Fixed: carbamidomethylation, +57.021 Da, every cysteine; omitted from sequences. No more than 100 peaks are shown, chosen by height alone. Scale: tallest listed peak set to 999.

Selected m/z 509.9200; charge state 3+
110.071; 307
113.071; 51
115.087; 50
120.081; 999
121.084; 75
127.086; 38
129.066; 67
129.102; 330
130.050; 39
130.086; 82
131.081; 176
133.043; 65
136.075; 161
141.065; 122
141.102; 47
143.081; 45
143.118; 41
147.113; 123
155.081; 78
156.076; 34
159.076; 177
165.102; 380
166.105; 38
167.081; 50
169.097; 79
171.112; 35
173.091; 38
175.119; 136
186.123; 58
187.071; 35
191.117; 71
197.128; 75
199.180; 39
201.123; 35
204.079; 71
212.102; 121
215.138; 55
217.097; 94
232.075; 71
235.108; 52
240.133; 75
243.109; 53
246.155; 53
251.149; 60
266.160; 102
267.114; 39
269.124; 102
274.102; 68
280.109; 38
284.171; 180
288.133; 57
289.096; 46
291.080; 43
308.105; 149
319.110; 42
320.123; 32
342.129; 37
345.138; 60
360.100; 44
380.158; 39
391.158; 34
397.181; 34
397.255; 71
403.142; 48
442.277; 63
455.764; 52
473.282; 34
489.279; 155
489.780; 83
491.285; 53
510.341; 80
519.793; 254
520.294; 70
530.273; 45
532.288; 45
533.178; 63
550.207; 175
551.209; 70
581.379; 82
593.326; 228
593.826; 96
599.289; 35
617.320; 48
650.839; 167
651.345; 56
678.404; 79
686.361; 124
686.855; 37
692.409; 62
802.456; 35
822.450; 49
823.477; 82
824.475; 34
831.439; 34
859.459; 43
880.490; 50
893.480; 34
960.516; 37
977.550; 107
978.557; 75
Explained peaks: F immonium = 120.081, y1-18 = 129.102, H immonium = 110.071, y2 = 284.171, b5 = 550.207, y9^2+ = 489.279, b2 = 308.105, y1 = 147.113, y9 = 977.550, y2-18 = 266.160, internal GNP = 269.124, y9^2+ isotope = 489.780, y1-17 = 130.086, y5 = 581.379, y7 = 823.477, F immonium isotope = 121.084, y9 isotope = 978.557, y3 = 397.255, b5 isotope = 551.209, C(cam) immonium = 133.043, b5-17 = 533.178, y6-17 = 692.409, internal AGN = 243.109, y8 = 880.490, internal CAGN = 403.142, internal CAG = 289.096, a2 = 280.109, y9-17 = 960.516, y7 isotope = 824.475, internal PGNQ = 397.181
Ranking:
1. FCAGNPGNQALLHK isolated at M+1 (65%)
2. FCAGN[Deamidated]PGNQALLHK (25%)
A deamidated peptide is hard to tell from a heavier isotope of the unmodified one.
Protein match: Inositol 1,4,5-trisphosphate-gated calcium channel ITPR3 (ITPR3, Q14573)
Location: 1235-1248
Measured neutral mass: 1526.738 Da (M+1 peak)

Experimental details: The material is from Homo sapiens. The sample: material: cultured cells; fraction: HILIC fraction 14. Digestion enzyme: trypsin. Fragmentation was done with HCD.